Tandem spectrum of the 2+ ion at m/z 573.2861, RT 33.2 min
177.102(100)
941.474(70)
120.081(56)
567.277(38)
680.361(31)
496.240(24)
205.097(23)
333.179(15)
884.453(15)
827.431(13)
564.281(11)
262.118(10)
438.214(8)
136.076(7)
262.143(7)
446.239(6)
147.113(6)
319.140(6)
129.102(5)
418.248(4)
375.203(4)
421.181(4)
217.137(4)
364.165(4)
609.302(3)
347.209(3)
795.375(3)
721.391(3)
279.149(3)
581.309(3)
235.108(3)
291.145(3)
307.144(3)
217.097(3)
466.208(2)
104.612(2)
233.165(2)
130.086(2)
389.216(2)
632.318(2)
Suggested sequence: GFGGFIAYADK [99%]
Modifications: none | Chemical formula: C55H76N12O15 | Precursor error: +2.0 ppm | Bonds covered: 9 of 10 | Source protein: Enoyl-[acyl-carrier-protein] reductase [NADH] (Celly_3288, F0RF88) | Position in protein: 207-217 | Taxon: Cellulophaga lytica | Observed mass: 1144.558 Da
Interpreted peaks:
177.102(100) = a2+
941.474(70) = y9+
120.081(56) = Imm-F
567.277(38) = y5+
680.361(31) = y6+
496.240(24) = y4+
205.097(23) = b2+
333.179(15) = y3+
884.453(15) = y8+
827.431(13) = y7+
564.281(11) = parent-H2O++
262.118(10) = b3+
438.214(8) = a5+
136.076(7) = Imm-Y
262.143(7) = y2+
446.239(6) = ?
147.113(6) = y1+
319.140(6) = b4+
129.102(5) = y1-H2O+
418.248(4) = ?
375.203(4) = int GGFI
421.181(4) = ?
217.137(4) = ?
364.165(4) = ?
609.302(3) = ?
347.209(3) = ?
795.375(3) = b8-H2O+
721.391(3) = ?
279.149(3) = ?
581.309(3) = ?
235.108(3) = int AY
291.145(3) = a4+
307.144(3) = ?
217.097(3) = ?
466.208(2) = b5+
104.612(2) = ?
233.165(2) = ?
130.086(2) = y1-NH3+
389.216(2) = int GFIA
632.318(2) = b7-H2O+

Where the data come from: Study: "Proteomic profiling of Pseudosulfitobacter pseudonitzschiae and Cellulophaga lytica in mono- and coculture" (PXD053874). Species listed for the study: Cellulophaga lytica and Pseudosulfitobacter pseudonitzschiae. The sample: material: cells from agar colonies; medium: RMAR agar (1.2% agar). The proteins underwent trypsin digestion. The peptide ions were fragmented by HCD; the mass spectrometer was Orbitrap Exploris 480.